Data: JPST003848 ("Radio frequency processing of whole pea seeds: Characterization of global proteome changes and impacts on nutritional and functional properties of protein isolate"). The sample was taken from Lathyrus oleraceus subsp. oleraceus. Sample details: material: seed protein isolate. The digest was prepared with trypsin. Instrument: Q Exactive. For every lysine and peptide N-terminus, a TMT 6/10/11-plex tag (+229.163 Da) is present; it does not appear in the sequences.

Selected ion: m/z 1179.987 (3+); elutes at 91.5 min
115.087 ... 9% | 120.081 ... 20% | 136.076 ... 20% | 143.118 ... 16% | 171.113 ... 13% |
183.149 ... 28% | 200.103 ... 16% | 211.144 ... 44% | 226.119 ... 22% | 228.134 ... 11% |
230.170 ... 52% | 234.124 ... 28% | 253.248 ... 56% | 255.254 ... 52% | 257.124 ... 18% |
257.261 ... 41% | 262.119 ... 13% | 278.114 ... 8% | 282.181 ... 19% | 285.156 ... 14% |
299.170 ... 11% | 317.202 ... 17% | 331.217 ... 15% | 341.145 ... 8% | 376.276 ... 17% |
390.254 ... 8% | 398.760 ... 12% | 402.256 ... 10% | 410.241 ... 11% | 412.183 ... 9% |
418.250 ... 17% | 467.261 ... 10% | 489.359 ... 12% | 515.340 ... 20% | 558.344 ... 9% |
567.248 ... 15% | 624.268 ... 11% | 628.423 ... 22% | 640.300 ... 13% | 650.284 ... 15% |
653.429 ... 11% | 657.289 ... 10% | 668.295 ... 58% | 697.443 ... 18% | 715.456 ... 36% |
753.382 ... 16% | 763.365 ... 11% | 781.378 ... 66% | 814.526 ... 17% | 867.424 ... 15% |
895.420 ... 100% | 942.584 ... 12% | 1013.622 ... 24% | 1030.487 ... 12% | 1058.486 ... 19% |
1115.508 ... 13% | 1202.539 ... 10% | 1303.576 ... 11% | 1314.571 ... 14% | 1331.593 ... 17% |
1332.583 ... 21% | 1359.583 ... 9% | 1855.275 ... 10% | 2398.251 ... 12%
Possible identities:
1. TALLSVQALLSAPQPDDPQDAVVAQQYLK (good)
Mods: only the fixed ones
Elemental formula: C153[13C]8H263N37[15N]2O49
Theoretical neutral mass: 3536.9496 Da
Matched intensity: 21%
Organism: Pisum sativum
Precursor neutral mass: 3536.939 Da
Order not fixed by the main ion series: L9-Y27
Identified fragments:
- 376.276: y1
- 489.359: y2
- 331.217: b1
- 402.256: b2
- 515.340: b3
- 628.423: b4
- 715.456: b5
- 814.526: b6
- 942.584: b7
- 1013.622: b8
- 697.443: b5-H2O
- 136.076: Imm-Y
- 230.170: cleaved tag